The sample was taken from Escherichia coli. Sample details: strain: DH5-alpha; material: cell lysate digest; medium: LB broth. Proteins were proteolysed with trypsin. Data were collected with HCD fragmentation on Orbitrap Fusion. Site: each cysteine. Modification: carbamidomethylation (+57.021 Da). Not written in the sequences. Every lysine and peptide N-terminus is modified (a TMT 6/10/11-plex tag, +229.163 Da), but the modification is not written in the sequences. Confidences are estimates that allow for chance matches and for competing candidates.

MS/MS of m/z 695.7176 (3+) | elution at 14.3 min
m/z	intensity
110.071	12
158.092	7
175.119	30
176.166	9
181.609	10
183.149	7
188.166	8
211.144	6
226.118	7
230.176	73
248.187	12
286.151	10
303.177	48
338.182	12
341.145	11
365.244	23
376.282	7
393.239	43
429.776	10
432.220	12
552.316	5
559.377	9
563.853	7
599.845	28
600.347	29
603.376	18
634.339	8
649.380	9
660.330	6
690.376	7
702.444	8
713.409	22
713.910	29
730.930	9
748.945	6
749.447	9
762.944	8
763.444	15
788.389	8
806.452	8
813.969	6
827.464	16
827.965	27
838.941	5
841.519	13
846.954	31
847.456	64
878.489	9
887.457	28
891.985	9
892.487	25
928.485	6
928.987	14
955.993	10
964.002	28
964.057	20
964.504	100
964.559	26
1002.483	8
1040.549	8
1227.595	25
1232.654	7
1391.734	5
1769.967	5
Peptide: YPIVRPQDVQVEEQR, probability 99%
Formula: C89[13C]4H150N25[15N]O28
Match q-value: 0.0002
Source protein: Ribonuclease E (rne, P21513)
Neutral mass: 2084.131 Da
Peak identities: y1-NH3 at 158.09; y1 at 175.12; y2-NH3 at 286.15; y2 at 303.18; int(PQD) at 341.15; a1 at 365.24; b1 at 393.24; b5++ at 429.78; y3 at 432.22; b8++ at 599.85; b8++ iso1 at 600.35; b3 at 603.38; b9++ at 649.38; y5 at 660.33; b4 at 702.44; b10++ at 713.41; b10++ iso1 at 713.91; b11++ at 762.94; y6 at 788.39; b12++ at 827.46; b12++ iso1 at 827.97; b5-NH3 at 841.52; y14++ at 846.95; y7 at 887.46; b13++ at 891.99; y8 at 1002.48; y10 at 1227.60